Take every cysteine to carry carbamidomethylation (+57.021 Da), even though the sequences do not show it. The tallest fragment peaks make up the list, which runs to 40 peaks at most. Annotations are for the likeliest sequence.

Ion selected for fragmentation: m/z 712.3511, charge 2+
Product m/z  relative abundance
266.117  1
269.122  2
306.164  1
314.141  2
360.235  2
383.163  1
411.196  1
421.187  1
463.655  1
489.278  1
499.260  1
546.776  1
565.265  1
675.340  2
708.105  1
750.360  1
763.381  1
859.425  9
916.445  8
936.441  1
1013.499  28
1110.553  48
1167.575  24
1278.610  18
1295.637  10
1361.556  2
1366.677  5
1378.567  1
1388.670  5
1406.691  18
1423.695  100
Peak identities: 1423.695 -> p, 1110.553 -> y11, 1013.499 -> y10, 1167.575 -> y12, 1278.610 -> y13-NH3, 1295.637 -> y13, 859.425 -> y8, 916.445 -> y9, 1366.677 -> y14, 360.235 -> y3, 314.141 -> b4, 675.340 -> y6, 411.196 -> b5, 546.776 -> y11-H2O++, 489.278 -> y4, 565.265 -> b7
Proposed peptide: GAQGPPGPSGEEGKR, secure
Precursor mass error: +1.7 ppm
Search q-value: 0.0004
From protein: Collagen alpha-2(I) chain (Col1a2, Q01149)
Location: 373-387
Protein's organism: Mus musculus
Order taken from the database: P8-S9, G10-E11, G13-R15

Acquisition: Species sampled: Mus musculus. The study asks how loss of the transmembrane protein TMEM232 causes immotile, malformed sperm and male infertility in mice. Sperm from caudal epididymides of three Tmem232 knockout and three wild-type adult mice were compared by TMT-labelled quantitative proteomics. Experimental condition: material: sperm from caudal epididymis; time: 8 weeks old; multiplexed genotypes: Tmem232 knockout and wild type. The proteins were cleaved with trypsin. Data acquired on timsTOF Pro. These are deconvoluted peaks, so an ion of higher charge, the precursor included, can appear at its 1+ m/z.